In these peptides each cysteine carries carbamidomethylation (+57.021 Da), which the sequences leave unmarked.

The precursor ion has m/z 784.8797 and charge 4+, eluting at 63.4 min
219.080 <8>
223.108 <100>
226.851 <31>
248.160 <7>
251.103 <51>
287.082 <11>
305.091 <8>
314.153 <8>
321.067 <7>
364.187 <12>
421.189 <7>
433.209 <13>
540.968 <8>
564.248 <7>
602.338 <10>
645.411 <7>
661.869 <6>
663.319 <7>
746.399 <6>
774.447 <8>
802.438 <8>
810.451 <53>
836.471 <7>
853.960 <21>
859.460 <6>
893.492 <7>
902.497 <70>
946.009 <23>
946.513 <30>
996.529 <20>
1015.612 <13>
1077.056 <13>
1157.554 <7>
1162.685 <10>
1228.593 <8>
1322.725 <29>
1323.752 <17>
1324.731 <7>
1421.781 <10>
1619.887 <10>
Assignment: SYLSMVGSCCTSPSPTVCFLKERLQTK
Confidence: confident
Modified residues: only the fixed ones
Formula: C133H218N36O43S4
Mass error: +1.1 ppm
Intensity explained: 81%
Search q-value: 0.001
Protein: Vitamin D-binding protein (GC, F6T0P6)
Order taken from the database: S1-Y2, S4-V6, G7-C10, P15-T16, L20-K21, R23-Q25, T26-K27
Fragment matches:
* 219.080 = internal-SM
* 223.108 = a2+
* 248.160 = y2+
* 251.103 = b2+
* 287.082 = internal-GSC-H2O
* 305.091 = internal-GSC
* 321.067 = internal-CC
* 364.187 = b3+
* 421.189 = internal-CFL
* 433.209 = b4-H2O+
* 564.248 = b5-H2O+
* 645.411 = y5+
* 661.869 = y10++
* 663.319 = b6-H2O+
* 774.447 = y6+
* 810.451 = y13++
* 853.960 = y14++
* 893.492 = y15-H2O++
* 902.497 = y15++
* 946.009 = y16++
* 946.513 = y16++ M+1
* 996.529 = y17++
* 1015.612 = y8+
* 1162.685 = y9+
* 1228.593 = y21++
* 1322.725 = y10+
* 1421.781 = y11+
* 1619.887 = y13+

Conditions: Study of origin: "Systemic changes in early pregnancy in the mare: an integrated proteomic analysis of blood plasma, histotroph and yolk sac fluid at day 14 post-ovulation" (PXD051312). This one is from Equus caballus. Sample conditions: health: non-pregnant; time: day 14 post-ovulation. Proteins were subjected to digestion with trypsin. For these spectra the fragmentation method was HCD.